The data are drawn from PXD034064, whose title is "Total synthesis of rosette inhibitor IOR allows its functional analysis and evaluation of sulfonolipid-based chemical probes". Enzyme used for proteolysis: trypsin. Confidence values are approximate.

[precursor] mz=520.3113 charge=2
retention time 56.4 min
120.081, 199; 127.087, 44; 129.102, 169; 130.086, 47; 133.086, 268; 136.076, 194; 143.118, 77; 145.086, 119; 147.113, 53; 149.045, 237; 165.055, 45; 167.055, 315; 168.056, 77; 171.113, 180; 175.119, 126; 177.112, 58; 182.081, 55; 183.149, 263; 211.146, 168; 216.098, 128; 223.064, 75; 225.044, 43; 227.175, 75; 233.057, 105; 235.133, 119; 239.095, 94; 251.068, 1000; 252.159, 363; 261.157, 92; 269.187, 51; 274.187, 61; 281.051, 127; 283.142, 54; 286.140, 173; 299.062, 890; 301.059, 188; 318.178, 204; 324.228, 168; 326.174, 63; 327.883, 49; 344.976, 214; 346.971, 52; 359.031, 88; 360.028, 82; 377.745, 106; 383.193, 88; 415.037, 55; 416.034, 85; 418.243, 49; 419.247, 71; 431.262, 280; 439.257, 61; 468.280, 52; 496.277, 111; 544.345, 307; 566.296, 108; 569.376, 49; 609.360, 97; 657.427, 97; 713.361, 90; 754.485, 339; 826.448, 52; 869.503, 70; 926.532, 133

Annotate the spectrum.
147.113  y(1) +K
261.157  y(2) +N
318.178  y(3) +G
431.262  y(4) +L
544.345  y(5) +L
657.427  y(6) +I
754.485  y(7) +P
377.745  y(7)^2
869.503  y(8) +D
926.532  y(9) +G
171.113  b(2) +IG
286.140  b(3) +D
383.193  b(4) +P
496.277  b(5) +I
609.360  b(6) +L
129.102  y(1)-H2O
130.086  y(1)-NH3
143.118  a(2)
468.280  a(5)
324.228  int(PIL)
326.174  int(DPI)
439.257  int(DPIL)

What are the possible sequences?
IGDPILLGNK (near certain)

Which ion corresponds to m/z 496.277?
The peak at m/z 496.277 comes from b(5), that is, the first 5 residues (IGDPI), charge 1+.

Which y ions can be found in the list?
y1, y2, y3, y4, y5, y6, y7, y8 and y9.

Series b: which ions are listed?
b2, b3, b4, b5 and b6.